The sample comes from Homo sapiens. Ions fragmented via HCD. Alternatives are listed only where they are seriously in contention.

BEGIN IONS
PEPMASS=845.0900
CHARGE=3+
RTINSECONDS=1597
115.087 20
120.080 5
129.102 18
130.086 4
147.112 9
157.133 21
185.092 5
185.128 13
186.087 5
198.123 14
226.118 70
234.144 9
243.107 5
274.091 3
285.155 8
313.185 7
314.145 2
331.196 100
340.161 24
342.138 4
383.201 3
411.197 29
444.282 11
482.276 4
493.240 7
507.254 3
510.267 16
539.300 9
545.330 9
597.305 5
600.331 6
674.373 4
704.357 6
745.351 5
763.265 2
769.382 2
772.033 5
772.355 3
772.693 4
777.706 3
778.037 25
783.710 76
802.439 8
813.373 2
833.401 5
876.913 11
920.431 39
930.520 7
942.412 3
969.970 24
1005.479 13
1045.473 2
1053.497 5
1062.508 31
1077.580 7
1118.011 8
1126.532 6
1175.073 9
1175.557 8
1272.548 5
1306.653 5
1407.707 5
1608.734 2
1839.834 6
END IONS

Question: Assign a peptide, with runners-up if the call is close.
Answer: LAPQNAVSSEETNDFKQETLPSK (confident, 99%)

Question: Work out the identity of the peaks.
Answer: y1 (147.112) | y2 (234.144) | y3 (331.196) | y4 (444.282) | y5 (545.330) | y6 (674.373) | y7 (802.439) | y8 (930.520) | y9 (1077.580) | y9²⁺ (539.300) | y11 (1306.653) | y12 (1407.707) | y12²⁺ (704.357) | y14²⁺ (833.401) | y15²⁺ (876.913) | y16 (1839.834) | y16²⁺ (920.431) | y17²⁺ (969.970) | y18²⁺ (1005.479) | y19²⁺ (1062.508) | y21²⁺ (1175.073) | y21³⁺ (783.710) | b2 (185.128) | b11 (1126.532) | b19²⁺ (1045.473) | y1-H2O (129.102) | y1-NH3 (130.086) | y3-H2O (313.185) | y19-H2O²⁺ (1053.497) | y20-NH3²⁺ (1118.011) | b5-NH3 (507.254) | a2 (157.133) | int PS (185.092) | int NA (186.087) | int PQ-CO (198.123) | int PQ (226.118) | int QN (243.107) | int NAV (285.155) | int QNA (314.145) | int PQN (340.161) | int APQN (411.197) | int PQNAV (510.267) | immonium F (120.080)